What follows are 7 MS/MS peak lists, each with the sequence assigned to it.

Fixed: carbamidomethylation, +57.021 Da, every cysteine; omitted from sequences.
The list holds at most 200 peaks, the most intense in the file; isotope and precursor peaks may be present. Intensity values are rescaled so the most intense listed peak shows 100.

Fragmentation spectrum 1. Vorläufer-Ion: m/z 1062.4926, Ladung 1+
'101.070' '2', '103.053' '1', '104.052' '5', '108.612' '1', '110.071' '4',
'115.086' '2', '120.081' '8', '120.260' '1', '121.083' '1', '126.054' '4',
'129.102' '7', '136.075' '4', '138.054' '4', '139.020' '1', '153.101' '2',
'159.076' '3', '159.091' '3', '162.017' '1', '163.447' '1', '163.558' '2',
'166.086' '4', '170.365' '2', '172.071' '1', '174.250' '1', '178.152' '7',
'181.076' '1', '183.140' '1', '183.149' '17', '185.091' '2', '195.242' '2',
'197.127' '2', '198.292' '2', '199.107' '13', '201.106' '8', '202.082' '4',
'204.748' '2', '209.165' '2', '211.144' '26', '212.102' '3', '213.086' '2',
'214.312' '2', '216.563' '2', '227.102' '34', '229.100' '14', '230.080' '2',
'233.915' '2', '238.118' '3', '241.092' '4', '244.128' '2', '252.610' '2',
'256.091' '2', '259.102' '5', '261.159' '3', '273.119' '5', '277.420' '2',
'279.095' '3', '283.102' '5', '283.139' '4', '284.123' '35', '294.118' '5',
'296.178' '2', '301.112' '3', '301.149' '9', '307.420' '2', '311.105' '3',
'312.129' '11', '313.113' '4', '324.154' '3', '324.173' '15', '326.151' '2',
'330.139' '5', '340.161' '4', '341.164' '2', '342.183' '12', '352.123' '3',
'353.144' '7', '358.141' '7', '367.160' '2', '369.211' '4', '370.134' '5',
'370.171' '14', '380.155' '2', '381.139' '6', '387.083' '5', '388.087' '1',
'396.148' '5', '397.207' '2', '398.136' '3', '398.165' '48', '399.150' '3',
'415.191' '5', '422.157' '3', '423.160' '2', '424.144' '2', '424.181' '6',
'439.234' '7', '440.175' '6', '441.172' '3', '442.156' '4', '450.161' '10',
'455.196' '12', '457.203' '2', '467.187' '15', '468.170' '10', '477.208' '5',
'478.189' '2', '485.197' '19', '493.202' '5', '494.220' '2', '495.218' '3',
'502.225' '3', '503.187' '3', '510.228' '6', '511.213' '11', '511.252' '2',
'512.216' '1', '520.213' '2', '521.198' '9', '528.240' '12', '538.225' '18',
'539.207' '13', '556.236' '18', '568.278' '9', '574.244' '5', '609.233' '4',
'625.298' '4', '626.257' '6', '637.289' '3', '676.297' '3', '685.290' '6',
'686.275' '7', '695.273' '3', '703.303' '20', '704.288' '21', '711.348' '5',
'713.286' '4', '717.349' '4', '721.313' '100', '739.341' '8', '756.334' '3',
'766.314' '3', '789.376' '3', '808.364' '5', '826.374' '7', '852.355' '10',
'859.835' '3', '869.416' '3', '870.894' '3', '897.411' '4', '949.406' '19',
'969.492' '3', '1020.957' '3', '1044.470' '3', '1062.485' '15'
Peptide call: LPMPEGNSAF
Match probability: 0.99
Mods: none
Calculated mass: 1061.4852 Da
Fragment matches: imm M 104.052, imm F 120.081, imm F 13C 121.083, y1 166.086, a2 183.149, b2 211.144, int. GNS-18 241.092, int. GNS 259.102, int. NSA 273.119, int. EGN-18 283.102, int. PEG 284.123, int. EGN 301.112, y3 324.154, int. PMP 326.151, int. GNSA 330.139, b3 342.183, int. MPE 358.141, int. PEGN 398.165, b4 439.234, int. PMPE 455.196, y5-18 477.208, y5-17 478.189, int. PEGNS 485.197, y5 495.218, int. PMPEG 512.216, int. PEGNSA 556.236, b5 568.278, b6 625.298, int. PMPEGN 626.257, y7-18 703.303, y7-17 704.288, a7 711.348, y7 721.313, b7 739.341, b8-18 808.364, b8 826.374, y8 852.355, a9 869.416, b9 897.411, y9 949.406, parent-18 1044.470, parent 1062.485

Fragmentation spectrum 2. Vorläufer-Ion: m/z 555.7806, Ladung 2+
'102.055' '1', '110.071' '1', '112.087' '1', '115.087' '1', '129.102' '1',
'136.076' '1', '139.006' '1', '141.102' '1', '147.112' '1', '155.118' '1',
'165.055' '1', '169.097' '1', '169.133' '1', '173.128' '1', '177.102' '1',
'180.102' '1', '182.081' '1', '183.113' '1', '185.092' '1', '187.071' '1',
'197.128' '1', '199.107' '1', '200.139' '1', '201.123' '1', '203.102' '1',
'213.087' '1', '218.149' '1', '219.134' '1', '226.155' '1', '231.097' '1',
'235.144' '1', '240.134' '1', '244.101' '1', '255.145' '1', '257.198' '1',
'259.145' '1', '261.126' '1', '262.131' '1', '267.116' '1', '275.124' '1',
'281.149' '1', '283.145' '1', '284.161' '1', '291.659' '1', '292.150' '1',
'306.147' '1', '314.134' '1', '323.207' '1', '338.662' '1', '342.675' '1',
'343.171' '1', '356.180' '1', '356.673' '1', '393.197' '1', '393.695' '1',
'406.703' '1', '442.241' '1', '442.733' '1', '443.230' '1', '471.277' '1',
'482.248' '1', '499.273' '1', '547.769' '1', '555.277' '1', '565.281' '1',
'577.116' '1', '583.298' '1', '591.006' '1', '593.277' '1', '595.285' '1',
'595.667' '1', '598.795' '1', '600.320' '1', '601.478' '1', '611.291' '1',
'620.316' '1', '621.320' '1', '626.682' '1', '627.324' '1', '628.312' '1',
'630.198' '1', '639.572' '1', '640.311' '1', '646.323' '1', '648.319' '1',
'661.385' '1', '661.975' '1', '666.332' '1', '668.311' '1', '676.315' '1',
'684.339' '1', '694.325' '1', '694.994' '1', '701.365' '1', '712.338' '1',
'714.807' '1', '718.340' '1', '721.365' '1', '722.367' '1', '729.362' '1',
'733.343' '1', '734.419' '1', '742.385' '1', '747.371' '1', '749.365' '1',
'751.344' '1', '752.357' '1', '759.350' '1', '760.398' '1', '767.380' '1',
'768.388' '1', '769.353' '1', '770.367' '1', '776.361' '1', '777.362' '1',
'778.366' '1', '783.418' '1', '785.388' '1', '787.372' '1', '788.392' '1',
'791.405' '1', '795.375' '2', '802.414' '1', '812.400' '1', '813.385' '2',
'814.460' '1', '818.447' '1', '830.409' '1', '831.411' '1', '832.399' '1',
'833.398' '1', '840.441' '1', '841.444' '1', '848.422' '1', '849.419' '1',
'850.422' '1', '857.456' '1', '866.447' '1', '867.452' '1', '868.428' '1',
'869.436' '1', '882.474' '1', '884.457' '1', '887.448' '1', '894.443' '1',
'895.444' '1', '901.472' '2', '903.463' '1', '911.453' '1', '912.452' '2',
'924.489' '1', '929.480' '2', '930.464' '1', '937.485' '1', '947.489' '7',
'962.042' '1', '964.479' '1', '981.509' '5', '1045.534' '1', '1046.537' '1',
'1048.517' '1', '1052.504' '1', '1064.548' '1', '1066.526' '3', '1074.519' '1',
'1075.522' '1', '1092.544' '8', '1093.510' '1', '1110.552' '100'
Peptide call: EGRRETTVY
Match probability: 0.90
Mods: none
Calculated mass: 1109.5465 Da
Fragment matches: a1 102.055, imm R-17 112.087, imm Y 136.076, y1 182.081, b2 187.071, y2 281.149, b5-17(2+) 306.147, b3 343.171, b6-18(2+) 356.180, b6-17(2+) 356.673, b7-18(2+) 406.703, a4 471.277, b4-17 482.248, b4 499.273, a5 600.320, b5-17 611.291, b5 628.312, a6 701.365, b6-17 712.338, b6 729.362, a7 802.414, b7-18 812.400, b7-17 813.385, b7 830.409, b7 13C 831.411, b8-18 911.453, b8-17 912.452, y7 924.489, b8 929.480, y8-17 964.479, y8 981.509, parent 1110.552

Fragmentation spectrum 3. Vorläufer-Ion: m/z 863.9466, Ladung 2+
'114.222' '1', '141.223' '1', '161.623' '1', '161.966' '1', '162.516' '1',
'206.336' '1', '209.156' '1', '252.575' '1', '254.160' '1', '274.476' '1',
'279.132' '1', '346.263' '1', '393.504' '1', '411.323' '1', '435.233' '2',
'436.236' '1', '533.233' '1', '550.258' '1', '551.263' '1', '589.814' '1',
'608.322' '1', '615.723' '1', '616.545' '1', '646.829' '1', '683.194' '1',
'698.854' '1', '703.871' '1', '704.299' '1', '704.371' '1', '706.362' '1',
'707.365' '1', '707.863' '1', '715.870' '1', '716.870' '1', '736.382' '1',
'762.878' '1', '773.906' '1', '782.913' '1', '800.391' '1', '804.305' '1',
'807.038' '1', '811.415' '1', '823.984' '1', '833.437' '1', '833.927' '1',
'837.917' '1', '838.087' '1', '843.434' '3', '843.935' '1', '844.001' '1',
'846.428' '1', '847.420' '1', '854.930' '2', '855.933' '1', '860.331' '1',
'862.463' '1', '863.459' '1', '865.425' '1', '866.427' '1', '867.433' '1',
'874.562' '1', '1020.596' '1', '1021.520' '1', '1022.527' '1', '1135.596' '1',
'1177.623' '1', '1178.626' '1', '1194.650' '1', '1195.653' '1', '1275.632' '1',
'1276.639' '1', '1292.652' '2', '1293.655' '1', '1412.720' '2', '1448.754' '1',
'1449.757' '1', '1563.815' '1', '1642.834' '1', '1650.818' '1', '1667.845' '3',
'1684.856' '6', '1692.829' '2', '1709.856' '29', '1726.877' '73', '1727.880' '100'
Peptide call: KGEHRQERRDRPY
Match probability: 0.90
Mods: none
Calculated mass: 1725.8771 Da
Fragment matches: y2 279.132, y3 435.233, y3 13C 436.236, y4-17 533.233, y4 550.258, y4 13C 551.263, b5 608.322, b10(2+) 646.829, y5 706.362, b11-18(2+) 715.870, b6 736.382, y11-17(2+) 762.878, b7-18 847.420, parent-18(2+) 854.930, b8 1021.520, b8 13C 1022.527, b9 1177.623, b9 13C 1178.626, b10-17 1275.632, b10-17 13C 1276.639, b10 1292.652, b10 13C 1293.655, y10 1412.720, b11 1448.754, b11 13C 1449.757, parent 1726.877, parent 13C 1727.880

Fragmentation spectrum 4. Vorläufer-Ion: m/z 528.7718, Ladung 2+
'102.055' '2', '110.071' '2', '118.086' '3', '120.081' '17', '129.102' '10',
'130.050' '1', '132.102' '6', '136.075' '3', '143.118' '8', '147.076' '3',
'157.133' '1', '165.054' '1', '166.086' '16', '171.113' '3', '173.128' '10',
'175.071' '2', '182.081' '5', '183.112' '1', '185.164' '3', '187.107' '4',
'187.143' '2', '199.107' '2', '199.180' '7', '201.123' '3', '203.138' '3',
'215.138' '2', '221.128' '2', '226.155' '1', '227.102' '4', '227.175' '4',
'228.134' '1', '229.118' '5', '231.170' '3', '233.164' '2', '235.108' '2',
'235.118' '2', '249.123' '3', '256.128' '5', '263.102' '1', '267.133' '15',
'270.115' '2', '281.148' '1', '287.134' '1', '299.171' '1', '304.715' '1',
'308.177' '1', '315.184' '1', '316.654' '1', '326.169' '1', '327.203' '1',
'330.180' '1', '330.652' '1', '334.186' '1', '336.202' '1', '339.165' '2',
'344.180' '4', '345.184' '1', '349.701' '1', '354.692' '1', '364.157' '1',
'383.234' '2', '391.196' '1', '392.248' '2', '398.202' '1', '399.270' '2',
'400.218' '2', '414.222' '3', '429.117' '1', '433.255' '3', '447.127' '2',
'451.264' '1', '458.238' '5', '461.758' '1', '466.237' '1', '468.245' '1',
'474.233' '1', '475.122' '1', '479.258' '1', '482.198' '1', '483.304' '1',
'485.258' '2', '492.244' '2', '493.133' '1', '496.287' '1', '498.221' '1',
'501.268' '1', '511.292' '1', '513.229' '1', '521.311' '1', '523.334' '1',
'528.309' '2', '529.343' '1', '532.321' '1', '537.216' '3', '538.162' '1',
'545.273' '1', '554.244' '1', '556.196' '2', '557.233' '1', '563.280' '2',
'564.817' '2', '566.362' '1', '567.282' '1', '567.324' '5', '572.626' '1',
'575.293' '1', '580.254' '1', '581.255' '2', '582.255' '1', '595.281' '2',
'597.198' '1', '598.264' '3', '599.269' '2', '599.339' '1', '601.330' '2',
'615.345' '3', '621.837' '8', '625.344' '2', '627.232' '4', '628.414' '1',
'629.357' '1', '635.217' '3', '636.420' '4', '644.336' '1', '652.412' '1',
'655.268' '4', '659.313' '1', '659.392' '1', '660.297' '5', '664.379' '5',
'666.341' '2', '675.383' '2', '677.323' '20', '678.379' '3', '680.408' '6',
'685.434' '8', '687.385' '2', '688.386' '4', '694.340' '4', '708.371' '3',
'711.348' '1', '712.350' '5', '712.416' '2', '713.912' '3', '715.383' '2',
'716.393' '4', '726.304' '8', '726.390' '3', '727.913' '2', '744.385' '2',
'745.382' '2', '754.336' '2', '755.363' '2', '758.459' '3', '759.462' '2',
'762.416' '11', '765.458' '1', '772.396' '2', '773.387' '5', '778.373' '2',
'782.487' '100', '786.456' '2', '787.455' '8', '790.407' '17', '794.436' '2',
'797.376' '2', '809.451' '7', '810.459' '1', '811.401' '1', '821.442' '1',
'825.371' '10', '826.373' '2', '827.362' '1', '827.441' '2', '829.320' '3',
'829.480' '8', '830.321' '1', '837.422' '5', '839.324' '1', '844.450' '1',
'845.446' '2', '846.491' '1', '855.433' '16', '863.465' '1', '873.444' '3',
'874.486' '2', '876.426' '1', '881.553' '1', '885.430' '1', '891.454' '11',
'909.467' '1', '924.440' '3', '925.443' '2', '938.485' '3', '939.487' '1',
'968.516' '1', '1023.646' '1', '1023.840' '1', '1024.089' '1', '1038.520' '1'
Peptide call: FDKTANITF
Match probability: 0.99
Mods: none
Calculated mass: 1055.5288 Da
Fragment matches: imm F 120.081, y1 166.086, a2 235.108, y2-18 249.123, b2 263.102, y2 267.133, int. TAN 287.134, int. ANI 299.171, b6-17(2+) 330.652, b6(2+) 339.165, b3 391.196, int. TANI 400.218, b4-18 474.233, b4 492.244, b5-18 545.273, b5 563.280, b6-18 659.313, b6-17 660.297, y6 666.341, b6 677.323, a7 762.416, b7-18 772.396, b7-17 773.387, b7 790.407, y7 794.436, a8 863.465, b8-18 873.444, b8 891.454, y8 909.467

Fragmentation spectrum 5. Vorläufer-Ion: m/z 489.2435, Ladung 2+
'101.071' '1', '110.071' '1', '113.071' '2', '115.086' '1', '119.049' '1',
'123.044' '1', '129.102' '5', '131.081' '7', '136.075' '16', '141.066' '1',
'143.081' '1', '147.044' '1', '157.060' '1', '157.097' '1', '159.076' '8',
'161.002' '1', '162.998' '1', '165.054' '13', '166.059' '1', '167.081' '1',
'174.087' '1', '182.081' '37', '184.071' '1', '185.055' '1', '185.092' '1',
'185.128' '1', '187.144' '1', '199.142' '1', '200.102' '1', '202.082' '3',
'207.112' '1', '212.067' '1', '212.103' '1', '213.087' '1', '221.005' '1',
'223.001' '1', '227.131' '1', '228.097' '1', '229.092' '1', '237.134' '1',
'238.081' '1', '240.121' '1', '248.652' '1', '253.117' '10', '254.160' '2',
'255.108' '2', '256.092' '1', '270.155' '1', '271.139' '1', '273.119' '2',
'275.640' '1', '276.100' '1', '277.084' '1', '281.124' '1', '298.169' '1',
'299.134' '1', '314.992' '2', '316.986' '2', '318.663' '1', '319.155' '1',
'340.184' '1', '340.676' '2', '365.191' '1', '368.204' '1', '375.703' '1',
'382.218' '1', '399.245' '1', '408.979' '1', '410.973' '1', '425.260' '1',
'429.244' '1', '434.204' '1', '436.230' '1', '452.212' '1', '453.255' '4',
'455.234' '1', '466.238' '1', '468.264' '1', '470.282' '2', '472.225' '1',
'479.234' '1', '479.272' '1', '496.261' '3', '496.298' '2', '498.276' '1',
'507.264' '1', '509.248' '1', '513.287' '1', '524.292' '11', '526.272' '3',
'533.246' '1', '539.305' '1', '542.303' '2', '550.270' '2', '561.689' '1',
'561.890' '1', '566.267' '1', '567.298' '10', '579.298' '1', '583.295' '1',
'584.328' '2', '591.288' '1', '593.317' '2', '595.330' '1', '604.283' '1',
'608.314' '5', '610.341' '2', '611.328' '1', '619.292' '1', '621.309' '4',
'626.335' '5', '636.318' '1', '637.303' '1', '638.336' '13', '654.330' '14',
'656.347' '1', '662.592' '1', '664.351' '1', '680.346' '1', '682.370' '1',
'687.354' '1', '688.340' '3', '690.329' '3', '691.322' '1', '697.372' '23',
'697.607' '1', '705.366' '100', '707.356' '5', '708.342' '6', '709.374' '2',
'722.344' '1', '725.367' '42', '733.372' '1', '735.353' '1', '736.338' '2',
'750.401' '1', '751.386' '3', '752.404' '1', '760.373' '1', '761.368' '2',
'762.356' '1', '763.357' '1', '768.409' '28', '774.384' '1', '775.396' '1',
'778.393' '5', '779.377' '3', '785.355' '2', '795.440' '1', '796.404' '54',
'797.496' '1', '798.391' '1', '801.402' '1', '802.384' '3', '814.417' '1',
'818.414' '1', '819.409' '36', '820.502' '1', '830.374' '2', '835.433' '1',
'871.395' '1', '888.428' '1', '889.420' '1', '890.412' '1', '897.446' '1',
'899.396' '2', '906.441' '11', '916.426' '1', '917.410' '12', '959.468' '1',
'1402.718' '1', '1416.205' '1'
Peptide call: ASNPRQAAY
Match probability: 0.99
Mods: none
Calculated mass: 976.4726 Da
Fragment matches: imm Q 101.071, int. AA-28 115.086, a2 131.081, imm Y 136.075, b2-18 141.066, int. AA 143.081, b2 159.076, int. SN-28 174.087, y1 182.081, int. SN-18 184.071, int. QA 200.102, int. SN 202.082, int. NP 212.103, y2 253.117, int. PR 254.160, b3-18 255.108, b3-17 256.092, int. QAA 271.139, b3 273.119, int. SNP-18 281.124, int. SNP 299.134, b6-18(2+) 318.663, b6-17(2+) 319.155, int. NPR 368.204, int. PRQ 382.218, y4-18 434.204, y4 452.212, int. PRQA 453.255, int. SNPR 455.234, int. NPRQ 496.261, a5 498.276, b5-17 509.248, int. PRQAA 524.292, b5 526.272, y5-17 591.288, y5 608.314, a6 626.335, b6-18 636.318, b6-17 637.303, b6 654.330, y6-17 688.340, a7 697.372, y6 705.366, b7-18 707.356, b7-17 708.342, b7 725.367, a8 768.409, b8-18 778.393, b8-17 779.377, b8 796.404, y7-17 802.384, y7 819.409, y8-18 888.428, y8-17 889.420, y8 906.441

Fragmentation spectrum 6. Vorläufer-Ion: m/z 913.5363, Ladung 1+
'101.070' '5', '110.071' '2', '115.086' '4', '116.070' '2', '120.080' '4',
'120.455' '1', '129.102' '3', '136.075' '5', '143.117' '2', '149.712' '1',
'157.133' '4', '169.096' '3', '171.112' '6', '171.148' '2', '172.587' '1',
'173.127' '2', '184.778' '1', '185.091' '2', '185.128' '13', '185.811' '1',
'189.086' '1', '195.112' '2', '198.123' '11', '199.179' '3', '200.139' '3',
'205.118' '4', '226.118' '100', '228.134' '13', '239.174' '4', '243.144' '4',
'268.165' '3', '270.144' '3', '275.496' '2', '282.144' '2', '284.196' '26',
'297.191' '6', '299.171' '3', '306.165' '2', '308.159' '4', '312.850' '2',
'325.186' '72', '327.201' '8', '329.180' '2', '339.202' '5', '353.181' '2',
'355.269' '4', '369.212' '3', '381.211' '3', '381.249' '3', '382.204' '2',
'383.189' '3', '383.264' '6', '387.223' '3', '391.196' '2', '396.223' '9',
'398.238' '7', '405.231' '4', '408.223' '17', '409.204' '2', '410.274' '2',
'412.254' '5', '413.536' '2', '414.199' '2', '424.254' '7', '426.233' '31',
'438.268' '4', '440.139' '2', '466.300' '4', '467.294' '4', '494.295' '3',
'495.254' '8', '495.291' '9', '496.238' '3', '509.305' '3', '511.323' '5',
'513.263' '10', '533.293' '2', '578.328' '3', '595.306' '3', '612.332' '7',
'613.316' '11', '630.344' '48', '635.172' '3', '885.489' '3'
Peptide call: VAIPQVTSV
Match probability: 0.99
Mods: none
Calculated mass: 912.5280 Da
Fragment matches: imm Q 101.070, a2 143.117, b2 171.112, y2 205.118, b3 284.196, y3 306.165, b4 381.249, y4-18 387.223, y4 405.231, b5 509.305, y5 533.293, y6-18 612.332, y6-17 613.316, y6 630.344

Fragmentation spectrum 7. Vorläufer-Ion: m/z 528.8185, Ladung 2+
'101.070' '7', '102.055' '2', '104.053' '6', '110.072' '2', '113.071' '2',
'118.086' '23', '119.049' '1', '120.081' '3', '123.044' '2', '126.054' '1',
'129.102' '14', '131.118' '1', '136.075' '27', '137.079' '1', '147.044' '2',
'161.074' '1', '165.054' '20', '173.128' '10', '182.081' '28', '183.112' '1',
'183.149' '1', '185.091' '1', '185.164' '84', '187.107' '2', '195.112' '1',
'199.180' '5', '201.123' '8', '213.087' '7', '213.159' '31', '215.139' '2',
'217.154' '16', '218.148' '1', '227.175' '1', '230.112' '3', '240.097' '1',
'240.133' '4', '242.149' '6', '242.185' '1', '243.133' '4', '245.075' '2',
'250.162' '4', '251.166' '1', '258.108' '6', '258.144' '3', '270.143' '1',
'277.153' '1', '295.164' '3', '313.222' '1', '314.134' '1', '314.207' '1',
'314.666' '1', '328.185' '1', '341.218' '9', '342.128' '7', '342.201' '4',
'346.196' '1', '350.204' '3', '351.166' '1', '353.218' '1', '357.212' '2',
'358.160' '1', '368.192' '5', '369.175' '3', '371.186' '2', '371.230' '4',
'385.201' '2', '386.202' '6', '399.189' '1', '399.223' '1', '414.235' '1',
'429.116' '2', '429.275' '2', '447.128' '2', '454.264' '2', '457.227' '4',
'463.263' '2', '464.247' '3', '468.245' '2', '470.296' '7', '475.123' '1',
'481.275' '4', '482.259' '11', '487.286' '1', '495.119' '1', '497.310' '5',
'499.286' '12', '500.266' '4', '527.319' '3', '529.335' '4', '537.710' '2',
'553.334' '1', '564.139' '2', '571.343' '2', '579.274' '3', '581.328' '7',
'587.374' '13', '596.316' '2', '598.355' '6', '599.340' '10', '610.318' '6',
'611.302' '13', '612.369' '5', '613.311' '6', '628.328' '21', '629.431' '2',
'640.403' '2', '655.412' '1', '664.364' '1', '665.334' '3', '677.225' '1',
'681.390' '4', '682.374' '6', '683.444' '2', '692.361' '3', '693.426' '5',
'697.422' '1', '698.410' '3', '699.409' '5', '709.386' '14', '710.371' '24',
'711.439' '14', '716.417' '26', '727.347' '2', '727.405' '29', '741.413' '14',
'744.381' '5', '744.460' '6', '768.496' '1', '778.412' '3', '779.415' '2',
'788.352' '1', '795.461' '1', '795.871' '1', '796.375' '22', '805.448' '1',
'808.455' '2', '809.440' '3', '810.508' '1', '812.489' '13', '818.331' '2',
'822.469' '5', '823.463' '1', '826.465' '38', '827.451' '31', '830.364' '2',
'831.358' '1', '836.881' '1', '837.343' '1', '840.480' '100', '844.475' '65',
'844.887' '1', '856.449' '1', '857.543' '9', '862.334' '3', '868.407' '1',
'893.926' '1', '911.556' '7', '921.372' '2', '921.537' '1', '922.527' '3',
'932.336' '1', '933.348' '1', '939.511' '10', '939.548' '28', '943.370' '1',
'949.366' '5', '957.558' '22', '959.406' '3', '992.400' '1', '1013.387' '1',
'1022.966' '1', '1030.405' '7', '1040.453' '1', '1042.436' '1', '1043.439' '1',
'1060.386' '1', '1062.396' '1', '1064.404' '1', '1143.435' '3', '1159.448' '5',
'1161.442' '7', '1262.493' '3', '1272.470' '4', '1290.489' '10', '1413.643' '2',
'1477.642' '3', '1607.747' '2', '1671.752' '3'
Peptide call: VLQEKIEVV
Match probability: 0.99
Mods: none
Calculated mass: 1055.6227 Da
Fragment matches: imm Q 101.070, imm E 102.055, y1 118.086, a2 185.164, b2 213.159, int. IE-28 215.139, y2 217.154, int. QE-28 230.112, int. QE-18 240.097, int. EK-18 240.133, int. LQ 242.149, int. KI 242.185, int. IE 243.133, int. QE 258.108, int. EK 258.144, a3 313.222, y3-18 328.185, b3 341.218, int. IEV 342.201, y3 346.196, int. EKI-18 353.218, int. QEK-18 368.192, int. EKI 371.230, int. QEK 386.202, int. KIEV 470.296, int. LQEK 499.286, int. EKIE 500.266, b5-17 581.328, y5 587.374, b5 598.355, a6 683.444, b6-18 693.426, y6-18 698.410, b6 711.439, y6 716.417, a7 812.489, b7-18 822.469, y7-18 826.465, y7-17 827.451, b7 840.480, y7 844.475, a8 911.556, b8-18 921.537, b8-17 922.527, b8 939.548, y8 957.558

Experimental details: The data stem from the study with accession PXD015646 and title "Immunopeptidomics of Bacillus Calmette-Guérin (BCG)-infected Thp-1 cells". The workflow contained no protease digestion step. Instrument = Orbitrap Fusion Lumos.